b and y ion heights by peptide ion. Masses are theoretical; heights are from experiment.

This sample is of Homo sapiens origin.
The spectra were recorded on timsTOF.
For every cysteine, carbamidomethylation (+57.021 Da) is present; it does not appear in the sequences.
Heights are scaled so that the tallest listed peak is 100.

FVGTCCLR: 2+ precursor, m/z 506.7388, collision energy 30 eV
Peak: 247.144 / 26.1 <b2>
Peak: 288.203 / 30.4 <y2>
Peak: 304.166 / 29.5 <b3>
Peak: 448.234 / 44.9 <y3>
Peak: 565.244 / 36.2 <b5>
Peak: 608.264 / 47.3 <y4>
Peak: 709.312 / 45.9 <y5>
Peak: 766.333 / 100.0 <y6>
Peak: 838.359 / 42.5 <b7>
Peak: 865.402 / 35.7 <y7>

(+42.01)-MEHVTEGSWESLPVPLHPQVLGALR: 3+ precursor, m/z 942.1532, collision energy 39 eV
Peak: 359.240 / 87.6 <y3>
Peak: 440.160 / 100.0 <b3>
Peak: 539.228 / 97.1 <b4>
Peak: 600.864 / 86.7 <y11++>
Peak: 658.267 / 48.6 <b11++>
Peak: 698.925 / 83.8 <y13++>
Peak: 756.473 / 63.8 <y7>
Peak: 769.319 / 40.0 <b6>
Peak: 853.525 / 94.3 <y8>
Peak: 863.504 / 76.2 <y16++>
Peak: 913.372 / 10.5 <b8>
Peak: 1028.571 / 59.0 <y19++>
Peak: 1093.092 / 61.9 <y20++>
Peak: 1099.451 / 40.0 <b9>
Peak: 1103.668 / 41.9 <y10>
Peak: 1143.616 / 60.0 <y21++>
Peak: 1193.150 / 50.5 <y22++>
Peak: 1200.721 / 44.8 <y11>
Peak: 1269.128 / 25.7 <b23++>
Peak: 1315.526 / 41.9 <b11>
Peak: 1326.201 / 69.5 <y24++>
Peak: 1428.610 / 41.9 <b12>

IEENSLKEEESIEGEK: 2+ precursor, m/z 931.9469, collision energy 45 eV
Peak: 243.134 / 40.2 <b2>
Peak: 276.155 / 35.6 <y2>
Peak: 333.177 / 66.7 <y3>
Peak: 372.177 / 35.6 <b3>
Peak: 462.219 / 100.0 <y4>
Peak: 486.219 / 80.3 <b4>
Peak: 573.251 / 53.8 <b5>
Peak: 575.304 / 85.6 <y5>
Peak: 662.336 / 52.3 <y6>
Peak: 686.336 / 95.5 <b6>
Peak: 791.378 / 52.3 <y7>
Peak: 814.430 / 47.0 <b7>
Peak: 920.421 / 66.7 <y8>
Peak: 943.473 / 17.4 <b8>
Peak: 1049.463 / 31.1 <y9>
Peak: 1072.516 / 12.9 <b9>
Peak: 1177.558 / 26.5 <y10>
Peak: 1201.558 / 7.6 <b10>
Peak: 1290.642 / 34.8 <y11>
Peak: 1377.674 / 56.1 <y12>
Peak: 1491.717 / 31.8 <y13>

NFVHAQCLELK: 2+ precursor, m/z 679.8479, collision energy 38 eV
Peak: 262.119 / 59.0 <b2>
Peak: 361.187 / 19.4 <b3>
Peak: 389.239 / 100.0 <y3>
Peak: 498.246 / 49.6 <b4>
Peak: 502.324 / 6.5 <y4>
Peak: 569.283 / 25.2 <b5>
Peak: 662.354 / 35.3 <y5>
Peak: 697.342 / 30.2 <b6>
Peak: 790.413 / 36.0 <y6>
Peak: 857.372 / 38.8 <b7>
Peak: 861.450 / 82.7 <y7>
Peak: 970.456 / 61.9 <b8>
Peak: 998.509 / 30.9 <y8>
Peak: 1097.577 / 25.9 <y9>
Peak: 1099.499 / 49.6 <b9>

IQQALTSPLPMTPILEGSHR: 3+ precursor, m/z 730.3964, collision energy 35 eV
Peak: 370.208 / 15.3 <b3>
Peak: 441.246 / 20.0 <b4>
Peak: 456.231 / 31.9 <y4>
Peak: 505.275 / 43.4 <y9++>
Peak: 554.330 / 25.5 <b5>
Peak: 585.274 / 30.6 <y5>
Peak: 619.322 / 100.0 <y11++>
Peak: 655.377 / 38.7 <b6>
Peak: 698.358 / 27.2 <y6>
Peak: 724.390 / 49.8 <y13++>
Peak: 742.409 / 28.1 <b7>
Peak: 767.906 / 37.9 <y14++>
Peak: 811.442 / 21.7 <y7>
Peak: 818.430 / 26.8 <y15++>
Peak: 839.462 / 16.6 <b8>
Peak: 874.972 / 23.0 <y16++>
Peak: 908.495 / 20.4 <y8>
Peak: 910.490 / 22.1 <y17++>
Peak: 952.546 / 12.8 <b9>
Peak: 974.520 / 35.7 <y18++>
Peak: 1009.543 / 25.5 <y9>
Peak: 1140.583 / 20.4 <y10>
Peak: 1237.636 / 27.7 <y11>
Peak: 1281.687 / 3.8 <b12>
Peak: 1350.720 / 21.3 <y12>

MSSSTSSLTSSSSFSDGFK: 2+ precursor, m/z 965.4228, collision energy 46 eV
Peak: 351.203 / 84.3 <y3>
Peak: 494.192 / 60.7 <b5>
Peak: 553.262 / 87.6 <y5>
Peak: 581.224 / 100.0 <b6>
Peak: 961.426 / 49.4 <y9>
Peak: 1048.458 / 79.8 <y10>
Peak: 1149.506 / 11.2 <y11>

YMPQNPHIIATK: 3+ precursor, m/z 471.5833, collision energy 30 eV
Peak: 248.160 / 28.2 <y2>
Peak: 295.111 / 46.0 <b2>
Peak: 319.198 / 48.0 <y3>
Peak: 341.716 / 33.7 <y6++>
Peak: 432.282 / 77.2 <y4>
Peak: 447.264 / 21.3 <y8++>
Peak: 511.293 / 24.8 <y9++>
Peak: 545.366 / 15.8 <y5>
Peak: 559.819 / 70.8 <y10++>
Peak: 583.295 / 100.0 <b10++>
Peak: 682.425 / 67.3 <y6>
Peak: 779.477 / 47.5 <y7>
Peak: 893.520 / 50.5 <y8>
Peak: 1021.579 / 40.6 <y9>

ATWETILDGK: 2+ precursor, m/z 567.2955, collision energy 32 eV
Peak: 319.161 / 59.8 <y3>
Peak: 432.245 / 79.4 <y4>
Peak: 488.214 / 70.1 <b4>
Peak: 545.329 / 51.6 <y5>
Peak: 646.377 / 100.0 <y6>
Peak: 775.420 / 63.9 <y7>
Peak: 961.499 / 58.7 <y8>
Peak: 1062.547 / 53.6 <y9>